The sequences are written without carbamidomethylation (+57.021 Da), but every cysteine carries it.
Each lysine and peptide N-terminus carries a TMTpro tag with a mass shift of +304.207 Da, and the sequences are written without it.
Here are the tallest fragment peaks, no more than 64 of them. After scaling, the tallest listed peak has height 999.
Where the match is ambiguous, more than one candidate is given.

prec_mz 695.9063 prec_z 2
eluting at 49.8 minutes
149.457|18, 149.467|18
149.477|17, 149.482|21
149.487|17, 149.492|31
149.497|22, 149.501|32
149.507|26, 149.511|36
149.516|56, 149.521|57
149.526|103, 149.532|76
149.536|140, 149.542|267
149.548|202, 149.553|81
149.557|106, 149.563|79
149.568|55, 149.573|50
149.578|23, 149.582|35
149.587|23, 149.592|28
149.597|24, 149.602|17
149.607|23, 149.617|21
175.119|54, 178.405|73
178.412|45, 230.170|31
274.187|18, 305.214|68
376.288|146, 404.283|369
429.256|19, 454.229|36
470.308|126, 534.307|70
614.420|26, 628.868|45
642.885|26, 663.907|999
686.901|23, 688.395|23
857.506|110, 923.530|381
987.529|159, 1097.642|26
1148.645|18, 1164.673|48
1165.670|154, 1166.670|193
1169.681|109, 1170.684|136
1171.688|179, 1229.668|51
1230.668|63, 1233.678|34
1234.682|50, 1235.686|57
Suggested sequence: VPLQDLM[Oxidation]VR 0.98
Modifications: oxidation on M7
Mass error: +0.4 ppm
Matched intensity: 45%
Bond coverage: 5 of 8
Precursor neutral mass: 1389.798 Da
Residues the ladder does not order: P2-L3, Q4-D5, L6-M7
Ions assigned:
175.119: y1
274.187: y2
534.307: y4
987.529: y8
404.283: b1
614.420: b3
857.506: b5
470.308: y4-CH4SO
923.530: y8-CH4SO
376.288: a1
663.907: p-CH4SO²⁺
686.901: p-H2O²⁺
305.214: cleaved tag

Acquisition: Species of origin: Homo sapiens. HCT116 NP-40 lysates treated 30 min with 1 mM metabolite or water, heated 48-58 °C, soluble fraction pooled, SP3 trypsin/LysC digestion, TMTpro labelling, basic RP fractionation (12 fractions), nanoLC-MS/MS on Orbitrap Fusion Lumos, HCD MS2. Conditions of this sample: strain: HCT116; material: cell lysate; extract: soluble fraction after 48-58 °C heat gradient; multiplexed treatments: water control, O-acetyl-ADP-ribose, ADP-ribose, nicotinamide, NAD, AMP (1 mM each). Proteolytic enzyme: trypsin. Fragmentation was carried out by HCD, with Orbitrap Fusion Lumos as the instrument.